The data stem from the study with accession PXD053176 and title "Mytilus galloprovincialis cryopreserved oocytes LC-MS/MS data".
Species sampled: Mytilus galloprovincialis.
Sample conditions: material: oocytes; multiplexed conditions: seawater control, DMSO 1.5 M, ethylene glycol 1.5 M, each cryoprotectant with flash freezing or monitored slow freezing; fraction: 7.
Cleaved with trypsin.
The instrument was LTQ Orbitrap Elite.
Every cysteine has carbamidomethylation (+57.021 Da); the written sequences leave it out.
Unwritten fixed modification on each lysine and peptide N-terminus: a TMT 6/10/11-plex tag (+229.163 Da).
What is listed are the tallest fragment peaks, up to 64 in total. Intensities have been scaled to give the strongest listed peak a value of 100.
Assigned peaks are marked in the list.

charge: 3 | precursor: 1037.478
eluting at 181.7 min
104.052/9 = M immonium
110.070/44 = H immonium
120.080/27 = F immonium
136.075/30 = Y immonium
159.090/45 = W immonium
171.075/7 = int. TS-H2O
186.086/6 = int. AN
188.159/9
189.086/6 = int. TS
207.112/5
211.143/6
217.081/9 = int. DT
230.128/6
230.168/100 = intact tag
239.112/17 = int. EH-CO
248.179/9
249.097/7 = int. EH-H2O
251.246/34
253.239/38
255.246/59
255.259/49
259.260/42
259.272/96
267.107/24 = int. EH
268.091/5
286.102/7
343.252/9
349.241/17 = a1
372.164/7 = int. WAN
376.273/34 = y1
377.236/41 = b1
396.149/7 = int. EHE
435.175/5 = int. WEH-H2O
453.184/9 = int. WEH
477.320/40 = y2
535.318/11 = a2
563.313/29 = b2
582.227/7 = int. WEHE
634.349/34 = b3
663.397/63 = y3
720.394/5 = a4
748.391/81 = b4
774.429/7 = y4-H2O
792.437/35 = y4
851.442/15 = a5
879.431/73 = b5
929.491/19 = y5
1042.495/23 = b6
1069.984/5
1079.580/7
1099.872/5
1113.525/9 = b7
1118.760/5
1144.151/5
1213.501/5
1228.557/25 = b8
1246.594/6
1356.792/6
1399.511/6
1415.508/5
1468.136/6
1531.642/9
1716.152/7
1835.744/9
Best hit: FWANMYADTSDTSFWEHEWTK, 0.99
Modifications: only the fixed ones
Chemical formula: C139[13C]8H198N30[15N]2O41S
Calculated monoisotopic mass: 3109.4322 Da
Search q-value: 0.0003
Protein match: Ribonuclease T2 (MGAL_10B012885, A0A8B6GFK3)
Protein positions: 167-187
Organism: Mytilus galloprovincialis
Neutral mass: 3109.412 Da
Residues whose order the peaks leave open: T9-E16